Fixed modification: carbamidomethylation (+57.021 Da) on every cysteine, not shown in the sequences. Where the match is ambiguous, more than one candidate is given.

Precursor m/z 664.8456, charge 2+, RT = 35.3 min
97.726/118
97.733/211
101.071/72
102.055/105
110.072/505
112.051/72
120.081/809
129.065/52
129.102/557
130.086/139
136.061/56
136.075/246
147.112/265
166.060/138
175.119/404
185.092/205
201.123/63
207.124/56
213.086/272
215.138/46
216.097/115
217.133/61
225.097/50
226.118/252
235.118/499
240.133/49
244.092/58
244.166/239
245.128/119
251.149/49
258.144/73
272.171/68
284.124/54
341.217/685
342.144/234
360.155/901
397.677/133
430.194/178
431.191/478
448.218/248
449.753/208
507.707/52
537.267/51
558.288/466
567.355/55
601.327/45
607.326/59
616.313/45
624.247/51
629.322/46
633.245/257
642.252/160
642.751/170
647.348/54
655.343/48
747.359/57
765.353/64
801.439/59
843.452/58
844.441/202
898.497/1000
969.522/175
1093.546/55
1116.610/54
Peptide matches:
  DPFAPSSSAKPPK (99%)
PTMs: none | Chemical formula: C60H93N15O19 | Theoretical neutral mass: 1327.6772 Da | Mass error: -0.4 ppm | Explained intensity: 58% | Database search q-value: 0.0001 | Stretches of unproven order: S6-K10
Ions assigned: {"898.497": "y9", "360.155": "b3", "120.081": "immonium F", "341.217": "y3", "129.102": "y1-H2O", "431.191": "b4", "558.288": "int PSSSAK", "213.086": "b2", "147.112": "y1", "244.166": "y2", "342.144": "b3-H2O", "449.753": "y9^2", "185.092": "a2", "430.194": "int PSSSA", "969.522": "y10", "130.086": "y1-NH3", "245.128": "int PF", "217.133": "int PF-CO", "607.326": "y12^2", "801.439": "y8", "1116.610": "y11"}

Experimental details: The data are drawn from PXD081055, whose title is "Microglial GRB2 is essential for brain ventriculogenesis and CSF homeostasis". Species: Mus musculus. The sample: material: whole brain; genotype: wild type (Grb2 fl/fl control). Protein digestion was performed with trypsin. How were the spectra acquired? On Q Exactive Plus, using HCD.